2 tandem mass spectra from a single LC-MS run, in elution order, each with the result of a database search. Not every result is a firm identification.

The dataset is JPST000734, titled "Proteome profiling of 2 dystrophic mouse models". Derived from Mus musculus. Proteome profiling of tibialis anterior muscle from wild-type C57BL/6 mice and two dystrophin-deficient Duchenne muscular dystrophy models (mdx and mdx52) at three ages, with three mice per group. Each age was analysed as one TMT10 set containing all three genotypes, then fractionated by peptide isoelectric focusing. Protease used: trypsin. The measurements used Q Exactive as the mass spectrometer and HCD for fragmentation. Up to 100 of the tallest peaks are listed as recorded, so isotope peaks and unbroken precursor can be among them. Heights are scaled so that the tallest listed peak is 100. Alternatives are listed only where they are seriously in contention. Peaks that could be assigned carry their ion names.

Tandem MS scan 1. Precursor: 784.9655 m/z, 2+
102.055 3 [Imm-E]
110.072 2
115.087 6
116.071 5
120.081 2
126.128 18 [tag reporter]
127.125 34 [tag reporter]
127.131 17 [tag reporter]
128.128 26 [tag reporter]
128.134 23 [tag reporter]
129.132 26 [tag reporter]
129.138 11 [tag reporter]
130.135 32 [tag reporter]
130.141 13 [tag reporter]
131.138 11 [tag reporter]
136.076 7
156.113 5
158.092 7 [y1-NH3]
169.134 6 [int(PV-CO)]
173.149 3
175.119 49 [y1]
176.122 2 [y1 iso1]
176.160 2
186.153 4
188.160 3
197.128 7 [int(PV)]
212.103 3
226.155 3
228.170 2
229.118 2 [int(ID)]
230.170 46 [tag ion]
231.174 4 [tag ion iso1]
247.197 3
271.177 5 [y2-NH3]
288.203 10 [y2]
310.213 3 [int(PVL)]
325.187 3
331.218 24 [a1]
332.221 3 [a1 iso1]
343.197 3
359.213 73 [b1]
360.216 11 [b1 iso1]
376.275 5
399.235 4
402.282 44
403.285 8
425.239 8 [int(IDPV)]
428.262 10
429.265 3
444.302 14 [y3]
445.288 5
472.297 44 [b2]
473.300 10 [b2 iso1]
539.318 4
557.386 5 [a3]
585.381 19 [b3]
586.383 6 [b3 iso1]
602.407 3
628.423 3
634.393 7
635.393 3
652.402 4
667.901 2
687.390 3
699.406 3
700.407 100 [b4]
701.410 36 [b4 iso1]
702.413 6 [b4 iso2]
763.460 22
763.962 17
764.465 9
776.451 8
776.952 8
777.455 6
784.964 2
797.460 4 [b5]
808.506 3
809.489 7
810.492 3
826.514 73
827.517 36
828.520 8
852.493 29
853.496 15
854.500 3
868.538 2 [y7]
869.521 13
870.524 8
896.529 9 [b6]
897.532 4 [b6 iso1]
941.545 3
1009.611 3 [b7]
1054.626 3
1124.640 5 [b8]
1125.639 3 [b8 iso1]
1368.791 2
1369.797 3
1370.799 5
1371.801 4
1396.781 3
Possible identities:
- (tmt)-EIIDPVLDRIR selected as M+1 - very likely
Molecular formula: C67[13C]4H123N18[15N]O20; Calculated mass: 1566.9296 Da; Cleavages seen: 10 of 10; Observed mass: 1567.916 Da (M+1 peak)

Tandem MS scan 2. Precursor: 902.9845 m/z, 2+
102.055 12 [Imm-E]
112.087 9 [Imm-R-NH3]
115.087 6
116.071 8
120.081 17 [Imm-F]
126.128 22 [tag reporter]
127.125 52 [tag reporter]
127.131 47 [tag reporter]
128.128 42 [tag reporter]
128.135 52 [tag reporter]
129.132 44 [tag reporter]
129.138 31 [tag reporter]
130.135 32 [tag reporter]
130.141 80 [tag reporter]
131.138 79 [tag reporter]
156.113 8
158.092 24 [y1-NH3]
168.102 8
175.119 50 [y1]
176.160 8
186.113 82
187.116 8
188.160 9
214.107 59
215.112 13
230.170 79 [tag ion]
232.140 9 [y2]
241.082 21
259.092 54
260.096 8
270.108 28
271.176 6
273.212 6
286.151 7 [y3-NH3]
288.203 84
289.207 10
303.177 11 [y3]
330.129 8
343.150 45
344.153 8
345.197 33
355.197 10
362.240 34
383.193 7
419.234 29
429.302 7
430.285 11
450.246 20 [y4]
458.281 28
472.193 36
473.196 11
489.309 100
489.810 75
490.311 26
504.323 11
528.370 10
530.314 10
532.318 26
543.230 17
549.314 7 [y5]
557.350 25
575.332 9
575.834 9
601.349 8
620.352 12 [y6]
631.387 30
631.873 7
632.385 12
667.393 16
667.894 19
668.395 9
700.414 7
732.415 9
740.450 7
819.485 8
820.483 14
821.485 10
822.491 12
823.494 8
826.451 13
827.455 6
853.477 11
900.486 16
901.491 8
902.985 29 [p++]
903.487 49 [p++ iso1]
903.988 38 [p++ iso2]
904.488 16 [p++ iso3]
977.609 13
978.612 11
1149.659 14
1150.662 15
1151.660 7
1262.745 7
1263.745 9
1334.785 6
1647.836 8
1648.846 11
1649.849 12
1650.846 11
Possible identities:
- (tmt)-IEEALGDK(succ)AVFAGR - long shot
Observed mass: 1803.954 Da